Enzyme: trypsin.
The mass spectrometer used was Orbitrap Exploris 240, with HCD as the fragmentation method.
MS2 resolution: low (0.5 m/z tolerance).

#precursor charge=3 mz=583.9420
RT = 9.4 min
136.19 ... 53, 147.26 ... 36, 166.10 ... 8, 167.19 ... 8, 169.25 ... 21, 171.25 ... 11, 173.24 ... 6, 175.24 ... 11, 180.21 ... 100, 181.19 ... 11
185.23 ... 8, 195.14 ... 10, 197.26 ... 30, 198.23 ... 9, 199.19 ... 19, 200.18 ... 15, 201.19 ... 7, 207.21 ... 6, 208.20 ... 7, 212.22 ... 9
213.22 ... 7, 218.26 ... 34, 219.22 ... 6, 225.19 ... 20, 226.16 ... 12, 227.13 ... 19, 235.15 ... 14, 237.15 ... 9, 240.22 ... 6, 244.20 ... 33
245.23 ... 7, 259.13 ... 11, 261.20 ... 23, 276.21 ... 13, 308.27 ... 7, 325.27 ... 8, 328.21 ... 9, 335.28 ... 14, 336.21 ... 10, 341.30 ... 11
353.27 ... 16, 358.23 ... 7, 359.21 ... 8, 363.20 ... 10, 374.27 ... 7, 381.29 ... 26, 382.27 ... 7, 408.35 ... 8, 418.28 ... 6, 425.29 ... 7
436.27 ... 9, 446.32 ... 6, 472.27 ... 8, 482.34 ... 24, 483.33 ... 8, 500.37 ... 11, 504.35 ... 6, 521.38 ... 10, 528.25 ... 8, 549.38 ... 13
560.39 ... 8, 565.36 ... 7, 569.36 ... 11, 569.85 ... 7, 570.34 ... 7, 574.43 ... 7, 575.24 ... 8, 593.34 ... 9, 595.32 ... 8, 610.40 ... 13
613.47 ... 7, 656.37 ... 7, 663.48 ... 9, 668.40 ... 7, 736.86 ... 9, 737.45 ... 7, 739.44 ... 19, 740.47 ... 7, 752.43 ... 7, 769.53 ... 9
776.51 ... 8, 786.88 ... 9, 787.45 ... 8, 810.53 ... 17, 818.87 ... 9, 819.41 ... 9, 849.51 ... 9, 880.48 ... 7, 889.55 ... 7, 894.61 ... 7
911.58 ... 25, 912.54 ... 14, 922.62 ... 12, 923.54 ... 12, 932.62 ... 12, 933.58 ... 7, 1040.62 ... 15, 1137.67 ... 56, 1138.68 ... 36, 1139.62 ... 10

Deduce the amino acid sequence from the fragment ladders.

The neutral mass is 1748.804 Da for the 3+ precursor at m/z 583.9420.

y-ion series, C-terminus onward, starting at 19.018 (water plus a proton):
y1 147.26: +128.24 = K/Q
y2 218.26: +71.00 = A
y3 381.29: +163.03 = Y
y4 482.34: +101.05 = T
y5 610.40: +128.06 = K/Q
y6 739.44: +129.04 = E
y7 810.53: +71.09 = A
y8 911.58: +101.05 = T
y9 1040.62: +129.04 = E
y10 1137.67: +97.05 = P
The gap from the last y ion to the whole peptide (MH+) is 612.14, which corresponds to a gap that this step does not resolve

b ladder, starting at 1.007 for a proton, read from the N-terminus:
b2 261.20: +260.19 = a gap that may be E + M, or F + L/I, or L/I + M(+15.99), or P + Y (this step gives no order)
b(n) 613.47: +352.27 = a gap that this step does not resolve

Together the steps give [260.19 Da][352.27 Da]PETAE(K/Q)TYA(K/Q), with each open stretch written as its mass.

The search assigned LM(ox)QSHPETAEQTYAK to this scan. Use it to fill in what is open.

260.19 = LM(ox) (calculated 260.119)
352.27 = QSH (calculated 352.150)
Total: 1748.804 Da calculated, 1748.804 Da from the precursor.

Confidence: firm
Fragment annotation: 1137.67 y10, 136.19 Imm-Y, 1138.68 y10 isotope, 147.26 y1, 218.26 y2, 381.29 y3, 911.58 y8, 482.34 y4, 261.20 b2, 739.44 y6, 810.53 y7, 1040.62 y9, 912.54 y8 isotope, 610.40 y5, 569.36 y10++, 818.87 y14++, 483.33 y4 isotope, 560.39 y10-H2O++, 613.47 b5, 740.47 y6 isotope, 382.27 y3 isotope